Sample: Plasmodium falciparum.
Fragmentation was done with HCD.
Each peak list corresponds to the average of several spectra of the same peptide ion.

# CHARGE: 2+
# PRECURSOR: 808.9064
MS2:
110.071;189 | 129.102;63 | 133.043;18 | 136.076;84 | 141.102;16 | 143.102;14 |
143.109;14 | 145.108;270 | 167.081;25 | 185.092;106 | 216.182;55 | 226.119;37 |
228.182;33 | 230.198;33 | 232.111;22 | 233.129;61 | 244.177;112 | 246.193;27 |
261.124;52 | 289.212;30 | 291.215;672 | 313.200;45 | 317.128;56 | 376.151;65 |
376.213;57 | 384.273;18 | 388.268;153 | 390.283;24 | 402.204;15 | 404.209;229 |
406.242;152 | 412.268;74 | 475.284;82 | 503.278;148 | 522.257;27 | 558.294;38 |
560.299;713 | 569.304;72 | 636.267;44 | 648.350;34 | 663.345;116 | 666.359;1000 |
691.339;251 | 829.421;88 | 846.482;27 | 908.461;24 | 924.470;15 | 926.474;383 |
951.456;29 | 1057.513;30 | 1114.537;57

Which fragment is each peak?
666.359: y(4), 560.299: b(4), 291.215: y(1), 926.474: y(6), 145.108: intact tag, 691.339: b(5), 404.209: b(2), 406.242: y(2), 503.278: b(3), 663.345: a(5), 244.177: b(1), 829.421: y(5), 136.076: imm(Y), 475.284: a(3), 569.304: y(3), 376.151: internal PYD, 233.129: internal PY-CO, 1114.537: y(8), 376.213: a(2), 317.128: internal C[Carbamidomethyl]VG, 216.182: a(1), 261.124: internal PY, 636.267: internal PYPYD, 648.350: y(4)-H2O, 1057.513: y(7), 951.456: b(7), 908.461: y(6)-H2O, 133.043: imm(C(cam))

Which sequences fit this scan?
[iTRAQ4plex]-VC[Carbamidomethyl]VGMPYPYDK[iTRAQ4plex] (0.99)